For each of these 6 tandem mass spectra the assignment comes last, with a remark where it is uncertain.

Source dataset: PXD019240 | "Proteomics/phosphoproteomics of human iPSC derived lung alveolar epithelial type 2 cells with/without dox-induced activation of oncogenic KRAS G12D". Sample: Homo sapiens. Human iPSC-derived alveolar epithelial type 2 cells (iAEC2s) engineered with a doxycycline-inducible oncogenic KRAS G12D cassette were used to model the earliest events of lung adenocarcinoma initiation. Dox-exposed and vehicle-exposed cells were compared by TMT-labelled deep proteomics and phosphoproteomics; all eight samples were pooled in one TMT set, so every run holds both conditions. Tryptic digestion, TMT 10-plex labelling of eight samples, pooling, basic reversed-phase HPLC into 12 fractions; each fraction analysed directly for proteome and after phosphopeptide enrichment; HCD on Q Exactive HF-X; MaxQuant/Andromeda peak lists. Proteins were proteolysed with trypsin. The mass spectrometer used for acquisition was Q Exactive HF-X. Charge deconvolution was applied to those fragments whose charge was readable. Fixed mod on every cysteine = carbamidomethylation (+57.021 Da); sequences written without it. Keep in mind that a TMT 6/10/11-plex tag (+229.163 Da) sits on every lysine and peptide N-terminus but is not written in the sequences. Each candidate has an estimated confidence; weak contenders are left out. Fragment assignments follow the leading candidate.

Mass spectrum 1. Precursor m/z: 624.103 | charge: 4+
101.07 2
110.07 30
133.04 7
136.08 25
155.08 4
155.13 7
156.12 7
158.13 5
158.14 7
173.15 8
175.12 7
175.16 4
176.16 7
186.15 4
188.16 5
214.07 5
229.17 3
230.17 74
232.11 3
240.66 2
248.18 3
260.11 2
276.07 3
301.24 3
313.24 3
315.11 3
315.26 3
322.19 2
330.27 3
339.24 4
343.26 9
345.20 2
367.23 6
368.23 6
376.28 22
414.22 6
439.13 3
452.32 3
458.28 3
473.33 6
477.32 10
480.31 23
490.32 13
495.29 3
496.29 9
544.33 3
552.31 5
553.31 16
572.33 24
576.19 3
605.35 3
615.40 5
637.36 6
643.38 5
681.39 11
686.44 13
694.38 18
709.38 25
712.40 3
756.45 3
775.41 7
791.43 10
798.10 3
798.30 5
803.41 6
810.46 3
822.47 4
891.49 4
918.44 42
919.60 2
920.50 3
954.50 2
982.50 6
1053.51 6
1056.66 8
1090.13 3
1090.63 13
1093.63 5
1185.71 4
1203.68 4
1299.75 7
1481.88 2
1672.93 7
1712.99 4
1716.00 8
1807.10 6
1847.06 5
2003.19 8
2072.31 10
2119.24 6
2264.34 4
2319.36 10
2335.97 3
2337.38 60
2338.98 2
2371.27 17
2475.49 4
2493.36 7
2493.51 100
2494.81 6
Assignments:
110.07 → H immonium
133.04 → C(cam) immonium
230.17 → tag ion
345.20 → b1
376.28 → y1
458.28 → b2
544.33 → a3
572.33 → b3
681.39 → a4
709.38 → b4
756.45 → y9 2+
822.47 → b5
919.60 → y4
954.50 → a6
982.50 → b6
1056.66 → y5
1185.71 → y6
1299.75 → y7
First choice: DLNHICVINEHGKEK
Est. probability: 0.99
Alternative assignments: n/a
Chemical formula: C100[13C]12H184N27[15N]3O31S; Matched intensity: 26%; Bond coverage: 11 of 14; Protein match: Phosphoribosyltransferase domain-containing protein 1 (PRTFDC1, Q9NRG1); Residues whose order the peaks leave open: V7-I8, G12-E14

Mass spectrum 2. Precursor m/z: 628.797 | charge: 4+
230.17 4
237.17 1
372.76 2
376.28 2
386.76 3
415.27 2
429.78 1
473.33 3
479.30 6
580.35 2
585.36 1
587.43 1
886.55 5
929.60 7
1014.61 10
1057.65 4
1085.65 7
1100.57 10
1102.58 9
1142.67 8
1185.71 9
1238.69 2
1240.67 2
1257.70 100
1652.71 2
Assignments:
230.17 → tag ion
237.17 → y2 2+
376.28 → y1
473.33 → y2
1652.71 → b14
First choice: TDCSSGDASRPSSDNADSPK
Est. probability: 0.60
Alternative assignments: n/a

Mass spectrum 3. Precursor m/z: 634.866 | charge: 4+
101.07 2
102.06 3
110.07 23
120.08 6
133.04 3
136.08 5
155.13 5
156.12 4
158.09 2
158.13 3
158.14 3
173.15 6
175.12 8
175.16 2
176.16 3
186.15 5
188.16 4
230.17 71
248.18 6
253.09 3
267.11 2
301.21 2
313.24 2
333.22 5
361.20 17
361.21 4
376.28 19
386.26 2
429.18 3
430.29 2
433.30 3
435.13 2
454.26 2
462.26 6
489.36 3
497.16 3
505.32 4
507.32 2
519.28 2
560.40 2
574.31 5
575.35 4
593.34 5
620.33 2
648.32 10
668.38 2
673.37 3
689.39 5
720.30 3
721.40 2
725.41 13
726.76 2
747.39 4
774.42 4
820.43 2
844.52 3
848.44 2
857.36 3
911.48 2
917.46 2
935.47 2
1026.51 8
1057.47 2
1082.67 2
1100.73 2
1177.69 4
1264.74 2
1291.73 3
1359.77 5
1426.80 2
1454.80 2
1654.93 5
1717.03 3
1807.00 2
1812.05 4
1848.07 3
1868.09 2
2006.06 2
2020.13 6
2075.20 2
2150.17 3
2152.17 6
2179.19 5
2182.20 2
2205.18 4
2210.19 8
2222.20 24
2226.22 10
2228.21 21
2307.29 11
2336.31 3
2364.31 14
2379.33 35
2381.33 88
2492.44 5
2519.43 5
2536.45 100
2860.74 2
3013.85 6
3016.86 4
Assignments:
102.06 → E immonium
136.08 → Y immonium
230.17 → tag ion
333.22 → a1
361.21 → b1
376.28 → y1
462.26 → b2
505.32 → y2
575.35 → b3
668.38 → y3
689.39 → b4
725.41 → y4
820.43 → b5
1082.67 → y5
1177.69 → b6
1291.73 → b7
1359.77 → y7
1426.80 → a8
1454.80 → b8
1717.03 → y8
1812.05 → b9
1848.07 → y9
2075.20 → y11
2536.45 → parent
First choice: MTLNMKNYKGYEK
Est. probability: 0.90
Alternative assignments: n/a
Chemical formula: C103[13C]16H194N22[15N]4O29S2; Matched intensity: 37%; Bond coverage: 12 of 12; Protein match: LIM and SH3 domain protein 1 (LASP1, Q14847); Residues whose order the peaks leave open: none

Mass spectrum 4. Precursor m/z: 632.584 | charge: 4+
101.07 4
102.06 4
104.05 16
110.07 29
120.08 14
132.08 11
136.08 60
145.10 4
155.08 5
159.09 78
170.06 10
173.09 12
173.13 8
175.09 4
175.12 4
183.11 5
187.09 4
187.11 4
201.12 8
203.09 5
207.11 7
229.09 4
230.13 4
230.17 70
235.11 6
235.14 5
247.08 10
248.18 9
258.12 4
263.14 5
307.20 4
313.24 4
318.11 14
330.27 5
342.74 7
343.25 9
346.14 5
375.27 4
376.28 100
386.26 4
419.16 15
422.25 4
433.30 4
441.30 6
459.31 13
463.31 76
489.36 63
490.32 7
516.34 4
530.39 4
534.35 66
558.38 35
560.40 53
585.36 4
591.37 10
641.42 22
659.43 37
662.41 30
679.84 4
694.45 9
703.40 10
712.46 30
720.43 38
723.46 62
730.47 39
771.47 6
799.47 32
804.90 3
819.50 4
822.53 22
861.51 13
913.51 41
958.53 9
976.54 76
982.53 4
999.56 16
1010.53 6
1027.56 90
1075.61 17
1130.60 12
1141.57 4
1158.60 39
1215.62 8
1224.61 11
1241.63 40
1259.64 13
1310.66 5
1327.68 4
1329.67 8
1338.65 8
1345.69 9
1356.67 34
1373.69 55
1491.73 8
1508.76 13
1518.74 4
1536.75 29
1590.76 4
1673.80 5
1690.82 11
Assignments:
104.05 → M immonium
110.07 → H immonium
120.08 → F immonium
136.08 → Y immonium
145.10 → internal TA-CO
155.08 → internal TA-H2O
159.09 → W immonium
173.09 → internal TA
173.13 → internal TV-CO
183.11 → internal TV-H2O
201.12 → internal TV
207.11 → internal YA-CO
229.09 → internal NN
230.13 → internal WA-CO
230.17 → tag ion
235.11 → internal YA
258.12 → internal WA
343.25 → b1
376.28 → y1
463.31 → y2
490.32 → b2
516.34 → y3-H2O
534.35 → y3
591.37 → b3
662.41 → b4
703.40 → y4-NH3
720.43 → y4
771.47 → a5
799.47 → b5
819.50 → y5
913.51 → b6
999.56 → a7
1010.53 → b7-NH3
1027.56 → b7
1130.60 → a8
1141.57 → b8-NH3
1158.60 → b8
1241.63 → b9-H2O
1259.64 → b9
1345.69 → a10
1356.67 → b10-NH3
1373.69 → b10
1508.76 → a11
1518.74 → b11-H2O
1536.75 → b11
1590.76 → b12-NH3
1690.82 → b13-H2O
First choice: LFTAHNNMTNYATVWASK
Est. probability: 0.99
Alternative assignments: n/a
Chemical formula: C109[13C]8H177N27[15N]2O31S; Matched intensity: 61%; Bond coverage: 16 of 17; Protein match: ATP-dependent RNA helicase A (DHX9, Q08211); Residues whose order the peaks leave open: A12-T13

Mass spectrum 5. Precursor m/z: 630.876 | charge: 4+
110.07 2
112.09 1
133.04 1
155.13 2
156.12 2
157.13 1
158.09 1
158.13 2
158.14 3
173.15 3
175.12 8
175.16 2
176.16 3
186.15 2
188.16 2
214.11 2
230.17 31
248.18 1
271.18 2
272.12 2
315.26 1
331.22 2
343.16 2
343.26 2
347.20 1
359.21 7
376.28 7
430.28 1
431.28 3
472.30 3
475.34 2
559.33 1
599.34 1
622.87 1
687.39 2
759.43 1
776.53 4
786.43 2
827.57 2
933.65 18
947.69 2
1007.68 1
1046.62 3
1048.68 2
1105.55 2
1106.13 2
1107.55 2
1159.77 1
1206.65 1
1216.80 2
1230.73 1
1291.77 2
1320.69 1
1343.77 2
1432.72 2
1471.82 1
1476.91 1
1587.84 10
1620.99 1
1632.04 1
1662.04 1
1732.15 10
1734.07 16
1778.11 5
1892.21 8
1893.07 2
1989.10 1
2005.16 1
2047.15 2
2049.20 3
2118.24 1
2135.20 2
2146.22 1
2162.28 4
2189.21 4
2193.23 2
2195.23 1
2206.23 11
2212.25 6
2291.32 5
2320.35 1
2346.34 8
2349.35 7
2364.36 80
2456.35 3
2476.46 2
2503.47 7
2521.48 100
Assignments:
230.17 → tag ion
331.22 → a1
359.21 → b1
376.28 → y1
472.30 → b2
475.34 → y2
559.33 → b3
687.39 → b4
933.65 → y4
1048.68 → y5
1291.77 → y7
1343.77 → b8
1587.84 → b10
2049.20 → y12
2162.28 → y13
First choice: EISQANKNEDTKVK
Est. probability: 0.90
Alternative assignments: n/a
Chemical formula: C98[13C]16H194N24[15N]4O34; Matched intensity: 21%; Bond coverage: 10 of 13; Protein match: Glycoprotein-N-acetylgalactosamine 3-beta-galactosyltransferase 1 (C1GALT1, Q9NS00); Residues whose order the peaks leave open: A5-K7, T11-K12

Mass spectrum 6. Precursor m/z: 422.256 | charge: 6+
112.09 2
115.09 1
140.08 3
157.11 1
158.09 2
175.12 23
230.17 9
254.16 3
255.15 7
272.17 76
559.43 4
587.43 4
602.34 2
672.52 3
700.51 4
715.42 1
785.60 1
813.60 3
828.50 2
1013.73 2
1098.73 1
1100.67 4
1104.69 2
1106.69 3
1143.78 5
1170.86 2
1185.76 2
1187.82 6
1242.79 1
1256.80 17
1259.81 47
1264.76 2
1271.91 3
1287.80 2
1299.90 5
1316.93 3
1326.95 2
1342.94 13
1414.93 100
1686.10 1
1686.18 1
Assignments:
112.09 → R-NH3 immonium
157.11 → y1-H2O
158.09 → y1-NH3
175.12 → y1
230.17 → tag ion
1264.76 → parent 2+
First choice: ERPLADKKAQRPFER
Est. probability: 0.60
Alternative assignments: n/a